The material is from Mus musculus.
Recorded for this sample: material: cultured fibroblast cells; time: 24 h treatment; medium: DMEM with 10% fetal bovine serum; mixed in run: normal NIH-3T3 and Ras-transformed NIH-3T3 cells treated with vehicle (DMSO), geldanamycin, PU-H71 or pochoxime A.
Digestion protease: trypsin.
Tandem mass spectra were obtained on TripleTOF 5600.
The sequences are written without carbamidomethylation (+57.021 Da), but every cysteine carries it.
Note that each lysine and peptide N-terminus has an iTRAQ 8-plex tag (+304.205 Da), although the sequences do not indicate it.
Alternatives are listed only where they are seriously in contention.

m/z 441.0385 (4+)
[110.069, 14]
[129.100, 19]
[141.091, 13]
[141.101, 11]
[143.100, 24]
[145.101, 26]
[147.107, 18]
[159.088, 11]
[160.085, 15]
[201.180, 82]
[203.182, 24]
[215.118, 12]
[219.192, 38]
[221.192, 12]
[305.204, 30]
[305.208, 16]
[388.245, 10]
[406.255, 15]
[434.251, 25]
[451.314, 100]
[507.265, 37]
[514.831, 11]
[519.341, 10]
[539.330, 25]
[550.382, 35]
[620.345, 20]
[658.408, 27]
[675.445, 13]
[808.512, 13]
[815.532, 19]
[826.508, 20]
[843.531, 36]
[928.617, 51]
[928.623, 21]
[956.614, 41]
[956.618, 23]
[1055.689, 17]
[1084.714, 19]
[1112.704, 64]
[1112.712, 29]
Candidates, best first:
  TLRPALVGVVK 0.99
PTMs: only the fixed ones
Theoretical neutral mass: 1760.1497 Da
Backbone bonds with an ion: 9 of 10
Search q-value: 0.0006
Protein match: GrpE protein homolog 1, mitochondrial (Grpel1, Q99LP6)
Neutral mass: 1760.125 Da
Identified fragments:
y1 451.31
y2 550.38
b1 406.26
b2 519.34
b3 675.45
b5 843.53
b6 956.62
b7 1055.69
b8 1112.71
b3-NH3 658.41
b5-NH3 826.51
a5 815.53
a6 928.62
a8 1084.71
whole tag 305.21